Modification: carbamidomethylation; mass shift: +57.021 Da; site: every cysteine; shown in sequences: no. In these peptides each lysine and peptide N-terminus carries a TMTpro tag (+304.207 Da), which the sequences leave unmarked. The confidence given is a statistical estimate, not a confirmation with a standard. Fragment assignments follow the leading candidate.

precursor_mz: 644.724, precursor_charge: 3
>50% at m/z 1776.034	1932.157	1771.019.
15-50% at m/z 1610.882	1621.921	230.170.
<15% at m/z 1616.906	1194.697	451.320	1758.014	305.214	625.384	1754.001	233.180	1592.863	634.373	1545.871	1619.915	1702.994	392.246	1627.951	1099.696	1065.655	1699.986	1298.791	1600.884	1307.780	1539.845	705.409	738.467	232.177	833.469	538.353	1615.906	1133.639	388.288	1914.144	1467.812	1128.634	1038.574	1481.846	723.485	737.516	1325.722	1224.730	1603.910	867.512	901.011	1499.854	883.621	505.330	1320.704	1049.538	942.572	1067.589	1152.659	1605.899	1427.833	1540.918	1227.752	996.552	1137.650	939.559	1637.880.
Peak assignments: 451.320 is y1 +K; 538.353 is y2 +S; 625.384 is y3 +S; 738.467 is y4 +I; 867.512 is y5 +E; 996.552 is y6 +E; 1067.589 is y7 +A; 737.516 is b1 +K; 1065.655 is b4 +QAE; 1194.697 is b5 +E; 1307.780 is b6 +I; 1481.846 is b8 +SS; 1932.157 is parent; 305.214 is whole tag
Peptide: KQAEEISSK
Estimated confidence: 90%
Lower-ranked matches: none close
PTMs: only the fixed ones; Explained intensity: 25%; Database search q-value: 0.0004; From protein: Plectin isoform X1 (LOC103048428, A0A9F3QTW4); Protein's organism: Python bivittatus

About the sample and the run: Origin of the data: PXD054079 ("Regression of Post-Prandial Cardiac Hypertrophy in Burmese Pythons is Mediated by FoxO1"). Sample origin: Python bivittatus. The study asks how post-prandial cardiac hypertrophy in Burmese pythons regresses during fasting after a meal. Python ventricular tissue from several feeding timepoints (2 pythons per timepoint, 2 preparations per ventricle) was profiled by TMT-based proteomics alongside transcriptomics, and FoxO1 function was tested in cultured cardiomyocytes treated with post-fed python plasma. Proteins were cut into peptides with trypsin. The peptides were measured on Q Exactive HF-X. Note that fragments of known charge are reported as if singly charged.